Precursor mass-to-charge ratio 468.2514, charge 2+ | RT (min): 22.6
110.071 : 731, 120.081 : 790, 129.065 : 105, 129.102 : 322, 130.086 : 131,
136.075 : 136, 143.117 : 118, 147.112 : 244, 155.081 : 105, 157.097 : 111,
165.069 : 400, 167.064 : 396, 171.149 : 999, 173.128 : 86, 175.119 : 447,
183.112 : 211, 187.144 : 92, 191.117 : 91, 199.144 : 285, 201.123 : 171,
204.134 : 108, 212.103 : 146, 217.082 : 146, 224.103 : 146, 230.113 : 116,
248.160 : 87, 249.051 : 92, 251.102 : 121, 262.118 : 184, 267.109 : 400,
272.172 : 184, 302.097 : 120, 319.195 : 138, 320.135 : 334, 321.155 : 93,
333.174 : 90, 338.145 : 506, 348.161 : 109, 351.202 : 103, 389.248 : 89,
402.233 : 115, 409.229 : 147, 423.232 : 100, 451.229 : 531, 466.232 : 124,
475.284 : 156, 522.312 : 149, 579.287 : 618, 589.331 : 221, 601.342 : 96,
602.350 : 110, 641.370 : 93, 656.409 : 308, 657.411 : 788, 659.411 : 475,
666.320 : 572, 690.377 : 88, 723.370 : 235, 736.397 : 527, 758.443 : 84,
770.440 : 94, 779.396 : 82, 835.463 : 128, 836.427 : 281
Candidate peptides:
  VGLSGGGGFGK - near certain
Chemical formula: C41H66N12O13 | Bond coverage: 7 of 10 | Neutral mass: 934.488 Da | Order taken from the database: none
Labelled peaks: 120.081 Imm-F | 579.287 y7 | 666.320 y8 | 129.102 a2 | 836.427 y10 | 147.112 y1 | 262.118 internal GGF | 130.086 y1-NH3 | 157.097 b2 | 204.134 y2 | 351.202 y3 | 779.396 y9

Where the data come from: Proteolysis: trypsin. Instrument: Q Exactive, HCD.